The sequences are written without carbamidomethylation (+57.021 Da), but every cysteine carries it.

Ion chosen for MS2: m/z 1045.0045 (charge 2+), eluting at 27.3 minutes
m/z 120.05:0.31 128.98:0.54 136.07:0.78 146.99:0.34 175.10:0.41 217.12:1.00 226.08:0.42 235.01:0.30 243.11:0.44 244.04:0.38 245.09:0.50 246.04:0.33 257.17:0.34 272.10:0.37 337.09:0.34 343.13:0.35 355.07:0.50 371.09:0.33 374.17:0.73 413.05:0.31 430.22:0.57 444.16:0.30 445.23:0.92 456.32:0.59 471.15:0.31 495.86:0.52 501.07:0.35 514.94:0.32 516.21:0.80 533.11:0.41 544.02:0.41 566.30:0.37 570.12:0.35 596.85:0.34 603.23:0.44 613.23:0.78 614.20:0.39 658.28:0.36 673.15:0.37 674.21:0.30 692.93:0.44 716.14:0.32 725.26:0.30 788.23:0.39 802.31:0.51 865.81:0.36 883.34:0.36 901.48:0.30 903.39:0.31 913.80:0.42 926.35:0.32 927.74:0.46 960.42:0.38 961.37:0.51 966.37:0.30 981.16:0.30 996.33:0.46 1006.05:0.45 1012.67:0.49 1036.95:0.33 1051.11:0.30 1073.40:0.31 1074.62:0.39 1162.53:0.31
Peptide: MLEAVGTEDDLLENESPVK
Assignment confidence: 99%
Alternative assignments: none
Modified residues: none
Elemental formula: C88H145N21O35S
Mass error: +0.6 ppm
Intensity explained: 19%
Bond coverage: 8 of 18
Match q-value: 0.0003
Order taken from the database: M1-L2, V5-D10, E13-E15, P17-V18
Explained peaks: 146.99 y1; 217.12 a2; 245.09 b2; 343.13 y3; 374.17 b3; 430.22 y4; 445.23 b4; 514.94 y9++; 802.31 y7

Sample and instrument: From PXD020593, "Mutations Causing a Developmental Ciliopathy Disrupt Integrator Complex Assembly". Species listed for the study: Drosophila melanogaster and Homo sapiens. The sample: strain: S2. The protease used was trypsin. Mass spectrometer: Orbitrap Fusion. Fragment m/z values are accurate only to about 0.5.